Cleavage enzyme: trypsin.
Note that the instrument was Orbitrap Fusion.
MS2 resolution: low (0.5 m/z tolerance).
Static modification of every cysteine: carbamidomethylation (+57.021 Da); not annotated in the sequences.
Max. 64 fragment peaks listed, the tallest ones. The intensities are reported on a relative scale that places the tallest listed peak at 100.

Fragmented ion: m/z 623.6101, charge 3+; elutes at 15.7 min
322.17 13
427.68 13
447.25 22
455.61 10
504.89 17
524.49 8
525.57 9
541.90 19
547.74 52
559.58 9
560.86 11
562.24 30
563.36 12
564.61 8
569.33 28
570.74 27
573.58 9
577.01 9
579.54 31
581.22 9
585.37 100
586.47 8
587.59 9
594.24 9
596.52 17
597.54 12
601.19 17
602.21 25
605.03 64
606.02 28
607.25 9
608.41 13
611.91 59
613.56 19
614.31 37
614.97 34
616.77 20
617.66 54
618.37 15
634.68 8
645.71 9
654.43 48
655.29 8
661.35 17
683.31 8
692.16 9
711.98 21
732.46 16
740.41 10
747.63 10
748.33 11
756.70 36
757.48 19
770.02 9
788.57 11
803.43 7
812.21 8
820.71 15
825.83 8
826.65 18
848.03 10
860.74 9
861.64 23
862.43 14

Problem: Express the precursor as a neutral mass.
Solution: From (m/z − 1.00728) × 3 we get 1867.808 Da.

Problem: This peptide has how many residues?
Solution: 16 residues.

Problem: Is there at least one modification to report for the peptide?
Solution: No, none to report.

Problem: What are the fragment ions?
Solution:
mz,ion
447.25,y4
562.24,y5
661.35,y6
732.46,y7
524.49,y9++
581.22,y10++
504.89,b8++
569.33,b9++
605.03,b10++
654.43,b11++
711.98,b12++
740.41,b13++
848.03,b15++
617.66,parent-H2O+++
563.36,y5 isotope

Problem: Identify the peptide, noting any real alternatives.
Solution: HSEPEQNWEAVDGSQR (confidence 99%)

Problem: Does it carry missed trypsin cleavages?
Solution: The peptide contains none.